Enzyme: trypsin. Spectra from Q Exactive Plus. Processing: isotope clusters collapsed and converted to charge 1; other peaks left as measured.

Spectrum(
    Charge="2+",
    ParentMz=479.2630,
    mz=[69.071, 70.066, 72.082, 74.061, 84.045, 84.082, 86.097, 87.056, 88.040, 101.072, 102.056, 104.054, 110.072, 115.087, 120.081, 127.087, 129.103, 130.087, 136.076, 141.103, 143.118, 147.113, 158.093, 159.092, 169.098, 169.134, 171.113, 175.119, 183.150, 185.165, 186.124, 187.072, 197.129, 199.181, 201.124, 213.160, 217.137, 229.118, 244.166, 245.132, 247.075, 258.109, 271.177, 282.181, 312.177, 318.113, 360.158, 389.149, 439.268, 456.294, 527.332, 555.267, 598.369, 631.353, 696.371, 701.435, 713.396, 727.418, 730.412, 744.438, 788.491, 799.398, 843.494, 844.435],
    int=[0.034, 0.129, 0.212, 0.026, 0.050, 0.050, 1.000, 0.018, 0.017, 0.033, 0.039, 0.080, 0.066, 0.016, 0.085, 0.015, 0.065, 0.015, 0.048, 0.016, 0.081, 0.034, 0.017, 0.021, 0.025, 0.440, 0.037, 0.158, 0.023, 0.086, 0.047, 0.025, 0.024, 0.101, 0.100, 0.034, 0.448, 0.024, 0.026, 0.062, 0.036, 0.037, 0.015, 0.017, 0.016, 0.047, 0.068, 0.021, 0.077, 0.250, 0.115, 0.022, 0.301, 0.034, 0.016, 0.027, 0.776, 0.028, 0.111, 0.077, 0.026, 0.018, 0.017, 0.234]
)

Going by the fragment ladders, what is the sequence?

The precursor's neutral mass is 956.511 Da, given m/z 479.2630 and charge 2+.

y fragments, read from the C-terminus, starting with one water and one proton (19.018):
y1 175.119: +156.101 = R
y? 456.294: +281.175 = a gap, left open
y? 527.332: +71.038 = A
y? 598.369: +71.037 = A
y? 713.396: +115.027 = D
y? 844.435: +131.039 = M
The last y ion falls 113.08 short of MH+, which corresponds to L/I

From a start of one proton (1.007), the b ions read from the N-terminal end:
b2 245.132: +244.125 = possibly F + P, or L/I + M
b3 360.158: +115.026 = D

What the steps support is LMDAA[281.175 Da]R; they leave the rest open. Read L as L or I.

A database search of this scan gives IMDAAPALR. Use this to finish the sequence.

Gap 281.175 -> PAL (281.174)
Peptide mass: 956.511 Da (calculated).

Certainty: 99%
What each peak is:
  70.07 Imm-P
  86.10 Imm-L/I
  88.04 Imm-D
  104.05 Imm-M
  141.10 internal-AP-CO
  158.09 y(1)-NH3
  169.10 internal-AP
  175.12 y(1)
  187.07 internal-DA
  217.14 a(2)
  245.13 b(2)
  247.08 internal-MD
  258.11 internal-DAA
  271.18 y(2)-NH3
  282.18 internal-PAL
  318.11 internal-MDA
  360.16 b(3)
  389.15 internal-MDAA
  439.27 y(4)-NH3
  456.29 y(4)
  527.33 y(5)
  598.37 y(6)
  696.37 y(7)-NH3
  713.40 y(7)
  844.44 y(8)